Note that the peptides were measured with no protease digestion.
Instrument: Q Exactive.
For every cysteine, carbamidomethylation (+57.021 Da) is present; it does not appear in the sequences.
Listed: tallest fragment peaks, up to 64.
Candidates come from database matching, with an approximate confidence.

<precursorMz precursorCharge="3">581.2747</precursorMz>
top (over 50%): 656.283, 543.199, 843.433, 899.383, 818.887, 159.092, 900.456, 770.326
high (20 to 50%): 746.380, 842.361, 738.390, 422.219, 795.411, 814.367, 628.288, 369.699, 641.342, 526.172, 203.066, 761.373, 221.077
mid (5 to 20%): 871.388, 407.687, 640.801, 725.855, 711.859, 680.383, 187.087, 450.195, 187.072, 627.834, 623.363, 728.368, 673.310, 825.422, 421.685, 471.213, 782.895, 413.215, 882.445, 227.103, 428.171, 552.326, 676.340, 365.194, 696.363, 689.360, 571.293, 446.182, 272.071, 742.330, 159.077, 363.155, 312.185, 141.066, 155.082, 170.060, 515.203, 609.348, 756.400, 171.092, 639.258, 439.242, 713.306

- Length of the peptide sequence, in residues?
  16 residues in total.

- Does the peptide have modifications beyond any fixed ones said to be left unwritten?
  Reportable modification: yes; cyclisation to pyroglutamate on the N-terminus.

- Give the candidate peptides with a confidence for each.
  [Gln->pyro-Glu]-QCRDLWGPGARVAADS
Estimated confidence: near certain

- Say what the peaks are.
  int. GP 155.082, int. AD-CO 159.077, imm. W 159.092, int. AD 187.072, y(2)-H2O 203.066, y(2) 221.077, b(2) 272.071, y(4) 363.155, y(9)-H2O 2+ 413.215, b(6) 2+ 421.685, y(9) 2+ 422.219, b(3) 428.171, b(7) 2+ 450.195, a(4) 515.203, b(4)-NH3 526.172, b(4) 543.199, int. PGARVA 552.326, a(5) 628.288, b(5)-NH3 639.258, b(11) 2+ 640.801, b(5) 656.283, y(7) 689.360, b(13) 2+ 725.855, y(8)-H2O 728.368, y(8) 746.380, b(14) 2+ 761.373, a(6) 814.367, b(15) 2+ 818.887, y(9)-H2O 825.422, b(6) 842.361, y(9) 843.433, a(7) 871.388, y(10)-H2O 882.445, b(7) 899.383, y(10) 900.456

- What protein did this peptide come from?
  Disintegrin and metalloproteinase domain-containing protein 8 (Adam8, Q05910, Mus musculus), residues 509 to 524.